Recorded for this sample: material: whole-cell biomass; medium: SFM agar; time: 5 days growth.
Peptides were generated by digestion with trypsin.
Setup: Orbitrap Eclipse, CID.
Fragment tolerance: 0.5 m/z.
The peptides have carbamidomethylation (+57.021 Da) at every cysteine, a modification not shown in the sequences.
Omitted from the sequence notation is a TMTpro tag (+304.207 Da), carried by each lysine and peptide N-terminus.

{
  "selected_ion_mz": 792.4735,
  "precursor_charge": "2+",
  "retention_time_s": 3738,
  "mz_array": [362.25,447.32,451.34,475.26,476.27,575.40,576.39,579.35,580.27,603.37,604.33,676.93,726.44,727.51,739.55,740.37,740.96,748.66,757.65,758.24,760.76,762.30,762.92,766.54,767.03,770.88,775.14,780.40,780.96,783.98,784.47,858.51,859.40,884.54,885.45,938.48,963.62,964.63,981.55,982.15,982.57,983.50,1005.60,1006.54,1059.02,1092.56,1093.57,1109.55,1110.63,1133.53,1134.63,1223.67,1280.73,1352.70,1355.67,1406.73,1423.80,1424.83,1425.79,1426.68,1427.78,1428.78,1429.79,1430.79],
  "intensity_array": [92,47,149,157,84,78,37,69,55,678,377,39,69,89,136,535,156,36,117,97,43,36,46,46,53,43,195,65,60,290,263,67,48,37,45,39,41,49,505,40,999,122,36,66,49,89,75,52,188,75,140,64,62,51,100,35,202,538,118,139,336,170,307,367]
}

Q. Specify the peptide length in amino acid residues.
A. 9 residues long.

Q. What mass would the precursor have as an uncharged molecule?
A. The m/z less the proton mass (1.00728), all multiplied by 2, is 1582.932 Da.

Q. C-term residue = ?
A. Lysine, i.e. K.

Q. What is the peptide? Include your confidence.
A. GIQPGTFQK - 99%

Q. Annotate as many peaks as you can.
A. 451.34 is y_1, 579.35 is y_2, 726.44 is y_3, 884.54 is y_5, 981.55 is y_6, 1109.55 is y_7, 362.25 is b_1, 475.26 is b_2, 603.37 is b_3, 858.51 is b_6, 1005.60 is b_7, 1133.53 is b_8, 963.62 is y_6-H2O, 964.63 is y_6-NH3, 1092.56 is y_7-NH3, 739.55 is b_5-H2O, 740.37 is b_5-NH3, 447.32 is a_2, 575.40 is a_3, 859.40 is b_6 13C, 1093.57 is y_7-NH3 13C

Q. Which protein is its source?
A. Conserved membrane protein in copper uptake, YcnI (KY5_3980, A0A291QBQ3), residues 117 to 125.

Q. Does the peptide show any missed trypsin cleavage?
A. None present.

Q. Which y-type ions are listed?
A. y1, y2, y3, y5, y6 and y7.

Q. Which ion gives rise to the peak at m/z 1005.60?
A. Peak m/z 1005.60 -> b_7: the first 7 residues (GIQPGTF), charge 1+.